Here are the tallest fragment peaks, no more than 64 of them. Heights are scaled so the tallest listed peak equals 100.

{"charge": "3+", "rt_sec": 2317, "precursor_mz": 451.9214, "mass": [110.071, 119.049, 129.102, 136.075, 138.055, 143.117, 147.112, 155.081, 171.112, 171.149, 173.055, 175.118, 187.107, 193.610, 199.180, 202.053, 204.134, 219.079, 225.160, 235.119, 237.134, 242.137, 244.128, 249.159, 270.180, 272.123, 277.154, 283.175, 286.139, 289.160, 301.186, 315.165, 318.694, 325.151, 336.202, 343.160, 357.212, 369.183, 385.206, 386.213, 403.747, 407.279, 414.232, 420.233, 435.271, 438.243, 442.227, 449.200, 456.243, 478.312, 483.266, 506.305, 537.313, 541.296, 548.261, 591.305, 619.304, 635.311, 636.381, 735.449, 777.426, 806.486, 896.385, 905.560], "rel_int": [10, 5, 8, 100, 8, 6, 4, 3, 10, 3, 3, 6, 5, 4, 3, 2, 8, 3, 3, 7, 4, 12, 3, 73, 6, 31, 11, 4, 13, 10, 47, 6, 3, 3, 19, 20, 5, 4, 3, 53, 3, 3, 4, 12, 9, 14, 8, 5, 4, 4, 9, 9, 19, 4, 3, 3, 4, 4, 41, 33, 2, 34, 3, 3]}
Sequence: YLGDVAVVVHPGK [secure]
Modified residues: none; Intensity explained: 75%; Backbone bonds with an ion: 10 of 12; Precursor neutral mass: 1352.742 Da
Annotated peaks:
110.071,immonium H
129.102,y1-H2O
136.075,immonium Y
143.117,internal LG-CO
147.112,y1
155.081,internal PG
171.112,internal LG
173.055,internal GD
187.107,y2-NH3
204.134,y2
235.119,internal HP
237.134,internal VH
249.159,a2
270.180,internal VAV
272.123,internal GDV
277.154,b2
283.175,y3-H2O
286.139,internal LGD
301.186,y3
318.694,y6^2
336.202,internal VVH
343.160,internal GDVA
385.206,internal LGDV
403.747,y8^2
420.233,y4-H2O
435.271,internal VVVH
438.243,y4
449.200,b4
537.313,y5
619.304,b6
636.381,y6
735.449,y7
806.486,y8
905.560,y9

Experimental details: The sample analysed here came from Homo sapiens. Note that fragmentation was by HCD.